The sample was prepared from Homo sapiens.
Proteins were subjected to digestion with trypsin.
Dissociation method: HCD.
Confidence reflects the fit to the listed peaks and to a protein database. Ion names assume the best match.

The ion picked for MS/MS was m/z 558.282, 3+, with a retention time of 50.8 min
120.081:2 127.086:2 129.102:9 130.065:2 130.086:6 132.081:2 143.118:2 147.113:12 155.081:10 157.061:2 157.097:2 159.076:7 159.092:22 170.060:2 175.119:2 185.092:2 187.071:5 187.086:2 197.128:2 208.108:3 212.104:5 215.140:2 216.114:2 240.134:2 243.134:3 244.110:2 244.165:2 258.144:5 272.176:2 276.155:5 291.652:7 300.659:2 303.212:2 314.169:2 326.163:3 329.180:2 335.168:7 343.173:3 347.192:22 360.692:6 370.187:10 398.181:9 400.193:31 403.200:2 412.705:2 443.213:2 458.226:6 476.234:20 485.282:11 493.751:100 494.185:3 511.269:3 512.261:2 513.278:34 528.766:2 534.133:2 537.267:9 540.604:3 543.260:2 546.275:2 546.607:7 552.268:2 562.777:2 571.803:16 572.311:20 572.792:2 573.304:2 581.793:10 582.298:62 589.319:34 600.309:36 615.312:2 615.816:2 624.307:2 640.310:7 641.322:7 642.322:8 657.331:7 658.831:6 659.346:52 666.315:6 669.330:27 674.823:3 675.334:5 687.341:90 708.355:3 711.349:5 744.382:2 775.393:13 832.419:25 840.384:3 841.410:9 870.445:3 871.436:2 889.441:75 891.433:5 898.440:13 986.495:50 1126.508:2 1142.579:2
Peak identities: 127.086 [int PG-CO]; 129.102 [y1-H2O]; 130.086 [y1-NH3]; 147.113 [y1]; 155.081 [int PG]; 157.097 [int SP-CO]; 159.076 [int GE-CO]; 159.092 [imm(W)]; 185.092 [int SP]; 187.071 [int GE]; 212.104 [int PGG]; 215.140 [int LE-CO]; 216.114 [int GW-CO]; 243.134 [int LE]; 244.110 [int GW]; 258.144 [y2-H2O]; 276.155 [y2]; 291.652 [b6-H2O(2+)]; 300.659 [b6(2+)]; 314.169 [int LEA]; 329.180 [y3-H2O]; 335.168 [b7-H2O(2+)]; 343.173 [b3]; 347.192 [y3]; 398.181 [int PGGW]; 400.193 [b4]; 443.213 [int LEAE]; 458.226 [y4-H2O]; 476.234 [y4]; 485.282 [a5]; 493.751 [y9(2+)]; 511.269 [int PGGWL]; 513.278 [b5]; 537.267 [y10(2+)]; 572.311 [a6]; 582.298 [b6-H2O]; 589.319 [y5]; 600.309 [b6]; 640.310 [int PGGWLE]; 659.346 [a7]; 669.330 [b7-H2O]; 687.341 [b7]; 775.393 [y6]; 832.419 [y7]; 841.410 [b9]; 870.445 [a10]; 871.436 [y8-H2O]; 889.441 [y8]; 898.440 [b10]; 986.495 [y9]
Best candidate: RGEGLSSPGGWLEAEK, probability 99%
Calculated mass: 1671.8216 Da | Intensity explained: 83% | Cleavages seen: 13 of 15 | From protein: Protein-lysine methyltransferase METTL21C (METTL21C, Q5VZV1) | Location: 14-29 | Protein's organism: Homo sapiens | Order not fixed by the main ion series: R1-E3